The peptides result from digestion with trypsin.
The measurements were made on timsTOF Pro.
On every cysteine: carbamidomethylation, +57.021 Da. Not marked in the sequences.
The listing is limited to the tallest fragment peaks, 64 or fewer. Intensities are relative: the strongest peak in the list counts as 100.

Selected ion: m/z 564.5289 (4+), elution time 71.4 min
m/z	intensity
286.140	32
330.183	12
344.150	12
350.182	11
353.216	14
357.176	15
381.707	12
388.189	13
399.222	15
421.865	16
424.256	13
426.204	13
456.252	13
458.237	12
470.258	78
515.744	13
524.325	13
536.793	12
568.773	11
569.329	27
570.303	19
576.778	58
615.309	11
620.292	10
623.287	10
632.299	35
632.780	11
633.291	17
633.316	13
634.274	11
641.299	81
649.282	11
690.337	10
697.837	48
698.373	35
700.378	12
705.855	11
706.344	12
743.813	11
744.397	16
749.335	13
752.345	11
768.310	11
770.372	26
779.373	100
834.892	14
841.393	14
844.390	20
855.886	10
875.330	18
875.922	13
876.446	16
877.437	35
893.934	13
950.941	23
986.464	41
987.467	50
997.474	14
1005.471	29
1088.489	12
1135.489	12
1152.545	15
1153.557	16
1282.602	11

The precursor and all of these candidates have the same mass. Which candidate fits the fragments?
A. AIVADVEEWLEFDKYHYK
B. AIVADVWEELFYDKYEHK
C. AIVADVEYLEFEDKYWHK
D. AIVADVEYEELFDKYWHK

The answer is C. Match counts for b and y ions: 6 for A, 4 for B, 13 for C and 9 for D.

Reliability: 0.99
Matched peaks:
ion	m/z
y(11)++	779.37
y(9)++	641.30
b(5)	470.26
y(8)++	576.78
y(7)-H2O	987.47
y(10)++	697.84
b(16)++	986.46
y(9)-H2O++	632.30
b(7)	698.37
int. VAD	286.14
y(7)	1005.47
b(6)	569.33
y(11)-H2O++	770.37
y(14)++	950.94
y(8) isotope	1153.56
y(6)	876.45
y(8)	1152.55
int. IVAD	399.22
y(12)-H2O++	834.89
y(4)	633.32
y(9)-NH3++	632.78